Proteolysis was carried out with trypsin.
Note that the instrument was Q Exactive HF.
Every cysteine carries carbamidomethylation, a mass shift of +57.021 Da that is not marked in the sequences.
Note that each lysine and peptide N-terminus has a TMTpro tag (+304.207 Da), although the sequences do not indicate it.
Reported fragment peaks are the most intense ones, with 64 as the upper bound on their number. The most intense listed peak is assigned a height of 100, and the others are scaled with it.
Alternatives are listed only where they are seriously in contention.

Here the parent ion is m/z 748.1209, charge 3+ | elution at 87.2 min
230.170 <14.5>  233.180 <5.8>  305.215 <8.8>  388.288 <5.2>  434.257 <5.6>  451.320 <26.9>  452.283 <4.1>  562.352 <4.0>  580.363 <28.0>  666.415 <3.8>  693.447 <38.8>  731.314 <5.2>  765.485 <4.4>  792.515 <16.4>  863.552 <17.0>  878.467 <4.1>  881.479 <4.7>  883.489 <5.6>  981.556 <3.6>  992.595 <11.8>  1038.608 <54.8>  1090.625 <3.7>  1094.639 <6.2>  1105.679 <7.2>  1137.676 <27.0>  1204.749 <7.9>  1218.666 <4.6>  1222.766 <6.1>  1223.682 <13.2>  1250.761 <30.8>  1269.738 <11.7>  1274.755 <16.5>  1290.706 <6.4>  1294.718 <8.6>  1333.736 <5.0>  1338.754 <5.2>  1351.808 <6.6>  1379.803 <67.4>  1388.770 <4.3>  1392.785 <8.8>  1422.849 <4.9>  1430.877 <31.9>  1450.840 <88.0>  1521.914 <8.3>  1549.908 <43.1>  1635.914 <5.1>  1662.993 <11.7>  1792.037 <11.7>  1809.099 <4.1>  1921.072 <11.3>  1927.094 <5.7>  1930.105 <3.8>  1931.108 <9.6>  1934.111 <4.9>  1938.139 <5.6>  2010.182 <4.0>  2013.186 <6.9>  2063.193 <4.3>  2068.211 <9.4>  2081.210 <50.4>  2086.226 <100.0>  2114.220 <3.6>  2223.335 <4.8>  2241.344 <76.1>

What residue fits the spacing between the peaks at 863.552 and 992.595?
For a gap of 129.043, the match is glutamate (E), with residue mass 129.043.

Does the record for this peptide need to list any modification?
No, nothing to report.

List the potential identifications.
EKGDVLEAVLEK
Certainty: firm, 99%
Could also be: -

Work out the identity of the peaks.
305.215	intact tag
434.257	b(1)
451.320	y(1)
562.352	y(2)-H2O
580.363	y(2)
693.447	y(3)
792.515	y(4)
863.552	y(5)
992.595	y(6)
1038.608	b(4)
1105.679	y(7)
1137.676	b(5)
1204.749	y(8)
1222.766	a(6)
1250.761	b(6)
1351.808	a(7)
1379.803	b(7)
1422.849	a(8)
1450.840	b(8)
1521.914	a(9)
1549.908	b(9)
1662.993	b(10)
1792.037	b(11)
1809.099	y(11)

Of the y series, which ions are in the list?
y1, y2, y3, y4, y5, y6, y7, y8 and y11.

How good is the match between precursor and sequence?
Against the calculated m/z of 748.1207, the error is +0.3 ppm.

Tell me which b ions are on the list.
b1, b4, b5, b6, b7, b8, b9, b10 and b11.

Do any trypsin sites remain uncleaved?
Missed cleavage count: 1; located after K2.